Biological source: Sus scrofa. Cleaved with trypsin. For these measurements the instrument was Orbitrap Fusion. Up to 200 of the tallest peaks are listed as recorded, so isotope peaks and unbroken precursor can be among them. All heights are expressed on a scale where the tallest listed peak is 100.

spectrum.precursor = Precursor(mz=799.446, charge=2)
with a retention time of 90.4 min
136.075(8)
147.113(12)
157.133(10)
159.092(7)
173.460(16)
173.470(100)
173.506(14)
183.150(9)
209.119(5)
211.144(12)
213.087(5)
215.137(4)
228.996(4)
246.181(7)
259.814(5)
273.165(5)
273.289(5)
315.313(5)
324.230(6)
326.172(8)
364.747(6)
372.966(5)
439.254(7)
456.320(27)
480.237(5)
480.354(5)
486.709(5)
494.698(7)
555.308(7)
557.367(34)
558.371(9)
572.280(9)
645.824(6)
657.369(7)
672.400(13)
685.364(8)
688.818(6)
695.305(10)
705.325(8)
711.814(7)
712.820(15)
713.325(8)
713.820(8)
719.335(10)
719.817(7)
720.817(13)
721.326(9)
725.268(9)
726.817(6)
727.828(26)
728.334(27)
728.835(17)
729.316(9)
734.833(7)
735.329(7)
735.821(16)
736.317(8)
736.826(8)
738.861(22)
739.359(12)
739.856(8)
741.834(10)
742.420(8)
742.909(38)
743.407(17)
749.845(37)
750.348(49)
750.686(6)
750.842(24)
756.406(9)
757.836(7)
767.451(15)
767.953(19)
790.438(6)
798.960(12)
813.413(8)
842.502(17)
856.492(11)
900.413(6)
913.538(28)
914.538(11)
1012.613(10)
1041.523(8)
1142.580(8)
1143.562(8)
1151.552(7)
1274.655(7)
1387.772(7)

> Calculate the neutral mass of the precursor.
1596.877 Da = 2 × (m/z − 1.00728).

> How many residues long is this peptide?
It contains 15 residues.

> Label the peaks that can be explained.
* 147.11 = y1
* 183.15 = a2
* 211.14 = b2
* 246.18 = y2
* 324.23 = b3
* 326.17 = internal PLD
* 439.25 = b4
* 456.32 = y4
* 557.37 = y5
* 558.37 = y5 isotope
* 572.28 = internal PLDM[Oxidation]V
* 657.37 = a6
* 672.40 = y6
* 685.36 = b6
* 742.91 = y14^2
* 743.41 = y14^2 isotope
* 756.41 = b7
* 767.45 = y7-H2O
* 790.44 = precursor-H2O^2
* 813.41 = b8
* 842.50 = y8
* 913.54 = y9
* 914.54 = y9 isotope
* 1012.61 = y10
* 1041.52 = b10
* 1142.58 = b11
* 1274.66 = y12
* 1387.77 = y13

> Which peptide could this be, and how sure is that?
{"IPLDM[Oxidation]VAGLN[Deamidated]TPLVK": "confident, 99%"}

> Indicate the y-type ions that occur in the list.
y1, y2, y4, y5, y6, y8, y9, y10, y12, y13 and y14.

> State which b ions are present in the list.
b2, b3, b4, b6, b7, b8, b10 and b11.